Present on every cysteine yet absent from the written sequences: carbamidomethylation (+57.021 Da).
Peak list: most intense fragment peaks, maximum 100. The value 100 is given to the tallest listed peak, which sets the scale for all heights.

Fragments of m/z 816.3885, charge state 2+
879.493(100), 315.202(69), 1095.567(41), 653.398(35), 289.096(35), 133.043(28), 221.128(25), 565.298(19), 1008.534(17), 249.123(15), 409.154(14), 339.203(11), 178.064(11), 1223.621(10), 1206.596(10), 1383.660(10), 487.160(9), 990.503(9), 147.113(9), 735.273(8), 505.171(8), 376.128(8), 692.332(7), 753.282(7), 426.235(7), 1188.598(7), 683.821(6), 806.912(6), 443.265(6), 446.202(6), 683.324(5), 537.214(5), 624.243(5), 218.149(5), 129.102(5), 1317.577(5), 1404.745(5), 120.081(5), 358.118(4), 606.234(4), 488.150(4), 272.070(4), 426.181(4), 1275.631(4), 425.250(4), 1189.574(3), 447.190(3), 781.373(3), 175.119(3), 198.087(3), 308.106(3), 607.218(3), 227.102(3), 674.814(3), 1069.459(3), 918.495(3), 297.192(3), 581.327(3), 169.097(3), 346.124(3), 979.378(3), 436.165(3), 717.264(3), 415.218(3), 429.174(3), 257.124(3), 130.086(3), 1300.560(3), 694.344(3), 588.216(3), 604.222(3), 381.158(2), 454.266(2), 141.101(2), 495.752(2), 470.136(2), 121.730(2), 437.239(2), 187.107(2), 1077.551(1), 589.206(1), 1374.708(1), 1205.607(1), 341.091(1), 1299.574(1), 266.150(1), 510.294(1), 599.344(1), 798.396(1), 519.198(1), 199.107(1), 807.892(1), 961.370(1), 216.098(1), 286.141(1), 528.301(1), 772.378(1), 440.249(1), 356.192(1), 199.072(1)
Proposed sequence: TFCQN[Deamidated]EPTPLQPAK
Assignment confidence: probable, 95%
Share of listed intensity explained: 55% | Backbone bonds with an ion: 8 of 13 | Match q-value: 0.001 | Order taken from the database: T1-F2, N5-T8, P9-L10
Interpreted peaks: 147.113 -> y1; 218.149 -> y2; 315.202 -> y3; 443.265 -> y4; 653.398 -> y6; 1095.567 -> y10; 1223.621 -> y11; 1383.660 -> y12; 692.332 -> y12²⁺; 249.123 -> b2; 409.154 -> b3; 537.214 -> b4; 979.378 -> b8; 1317.577 -> b11; 129.102 -> y1-H2O; 130.086 -> y1-NH3; 297.192 -> y3-H2O; 425.250 -> y4-H2O; 426.235 -> y4-NH3; 1077.551 -> y10-H2O; 1205.607 -> y11-H2O; 1206.596 -> y11-NH3; 683.324 -> y12-H2O²⁺; 683.821 -> y12-NH3²⁺; 519.198 -> b4-H2O; 961.370 -> b8-H2O; 1299.574 -> b11-H2O; 1300.560 -> b11-NH3; 221.128 -> a2; 381.158 -> a3; 141.101 -> internal PA-CO; 169.097 -> internal PA; 199.107 -> internal PT; 227.102 -> internal EP; 289.096 -> internal CQ; 308.106 -> internal FC; 339.203 -> internal PLQ; 436.165 -> internal FCQ; 440.249 -> internal TPLQ; 120.081 -> immonium F; 133.043 -> immonium C(cam)

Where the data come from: The protease used was trypsin. Precursors were fragmented using HCD; instrument: Q Exactive.